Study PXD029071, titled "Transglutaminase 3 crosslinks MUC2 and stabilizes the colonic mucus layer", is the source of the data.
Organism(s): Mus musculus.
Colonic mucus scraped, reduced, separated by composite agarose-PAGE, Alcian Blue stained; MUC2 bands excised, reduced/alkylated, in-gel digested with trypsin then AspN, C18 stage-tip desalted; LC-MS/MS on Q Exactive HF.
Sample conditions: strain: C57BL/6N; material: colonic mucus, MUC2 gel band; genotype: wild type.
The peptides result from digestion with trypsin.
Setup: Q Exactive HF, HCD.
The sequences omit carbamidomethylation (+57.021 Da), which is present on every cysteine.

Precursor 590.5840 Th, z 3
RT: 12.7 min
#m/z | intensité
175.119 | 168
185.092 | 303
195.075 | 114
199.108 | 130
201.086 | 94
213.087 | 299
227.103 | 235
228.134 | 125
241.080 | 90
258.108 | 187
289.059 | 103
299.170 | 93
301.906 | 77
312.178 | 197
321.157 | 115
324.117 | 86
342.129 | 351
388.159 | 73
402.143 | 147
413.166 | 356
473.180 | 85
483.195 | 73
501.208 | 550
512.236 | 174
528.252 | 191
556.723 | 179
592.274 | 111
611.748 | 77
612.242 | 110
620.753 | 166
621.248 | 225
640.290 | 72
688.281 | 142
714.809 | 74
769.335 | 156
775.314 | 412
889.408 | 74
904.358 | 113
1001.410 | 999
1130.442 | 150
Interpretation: DPEAVQEPESCSEHR (confidence 98%)
Modifications: only the fixed ones
Calculated monoisotopic mass: 1768.7322 Da
Share of listed intensity explained: 86%
Source protein: Mucin-2 (Muc2, Q80Z19)
Location: 206-220
Organism: Mus musculus
Cleavage: one end was not made by the enzyme
Peak assignments:
| m/z | ion |
|---|---|
| 1001.410 | y8 |
| 501.208 | y8 2+ |
| 775.314 | y6 |
| 413.166 | b4 |
| 342.129 | b3 |
| 185.092 | a2 |
| 213.087 | b2 |
| 227.103 | PE internal |
| 621.248 | y10-NH3 2+ |
| 312.178 | y2 |
| 528.252 | y4 |
| 258.108 | QE internal |
| 556.723 | y9-H2O 2+ |
| 512.236 | b5 |
| 175.119 | y1 |
| 620.753 | y10-H2O 2+ |
| 769.335 | b7 |
| 1130.442 | y9 |
| 688.281 | y5 |
| 199.108 | PE-CO internal |
| 228.134 | VQ internal |
| 195.075 | b2-H2O |
| 904.358 | y7 |
| 201.086 | EA internal |
| 299.170 | AVQ internal |
| 324.117 | b3-H2O |
| 714.809 | y12 2+ |
| 388.159 | y6 2+ |
| 640.290 | b6 |